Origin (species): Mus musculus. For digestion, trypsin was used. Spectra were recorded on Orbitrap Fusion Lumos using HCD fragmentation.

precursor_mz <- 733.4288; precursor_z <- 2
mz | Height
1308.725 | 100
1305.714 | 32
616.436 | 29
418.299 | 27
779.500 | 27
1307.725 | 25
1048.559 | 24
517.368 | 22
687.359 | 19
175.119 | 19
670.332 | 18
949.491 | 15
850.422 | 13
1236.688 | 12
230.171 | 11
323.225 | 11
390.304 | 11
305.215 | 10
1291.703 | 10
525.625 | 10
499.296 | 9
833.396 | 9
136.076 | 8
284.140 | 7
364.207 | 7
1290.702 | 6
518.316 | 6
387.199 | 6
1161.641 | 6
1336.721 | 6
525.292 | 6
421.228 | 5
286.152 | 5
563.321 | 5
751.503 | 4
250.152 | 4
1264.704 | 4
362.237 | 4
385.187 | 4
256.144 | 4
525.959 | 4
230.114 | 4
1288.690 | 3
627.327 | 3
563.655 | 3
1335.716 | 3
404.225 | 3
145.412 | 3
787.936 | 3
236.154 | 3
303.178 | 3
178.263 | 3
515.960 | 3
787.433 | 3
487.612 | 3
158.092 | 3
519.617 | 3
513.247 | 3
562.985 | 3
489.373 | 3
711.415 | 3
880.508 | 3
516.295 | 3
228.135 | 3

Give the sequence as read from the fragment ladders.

Precursor (2+) at m/z 733.4288: neutral mass 1464.843 Da.

The y series is read from the C-terminus and starts from water plus a proton (19.018):
y1 175.119: +156.101 = R
y2 303.178: +128.059 = Q
y3 404.225: +101.047 = T
y5 687.359: +283.134 = maybe P + W; order not shown
y6 850.422: +163.063 = Y
y7 949.491: +99.069 = V
y8 1048.559: +99.068 = V
Gap between the last y ion and the whole peptide (MH+): 417.29 = L/I with the terminal +304.21

The b series goes from the N-terminus, and its starting value is a proton (1.007):
b1 418.299: +417.292 = L/I with the terminal +304.21
b2 517.368: +99.069 = V
b3 616.436: +99.068 = V
b4 779.500: +163.064 = Y

That gives (tmtpro)-LVVY[283.134 Da]TQR; these steps do not settle the rest. Each L may be isoleucine.

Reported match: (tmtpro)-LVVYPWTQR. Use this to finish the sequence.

Gap 283.134 -> PW (283.132)
The peptide's calculated mass is 1464.841 Da.

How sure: near certain, 99%
Identified fragments:
imm. Y	136.076
y1-NH3	158.092
y1	175.119
int TQ	230.114
int PW-CO	256.144
int PW	284.140
y2-NH3	286.152
y2	303.178
tag ion	305.215
int PWT	385.187
y3-NH3	387.199
a1	390.304
y3	404.225
b1	418.299
a2	489.373
int PWTQ	513.247
b2	517.368
b3	616.436
y5-NH3	670.332
y5	687.359
a4	751.503
b4	779.500
y6-NH3	833.396
y6	850.422
y7	949.491
y8	1048.559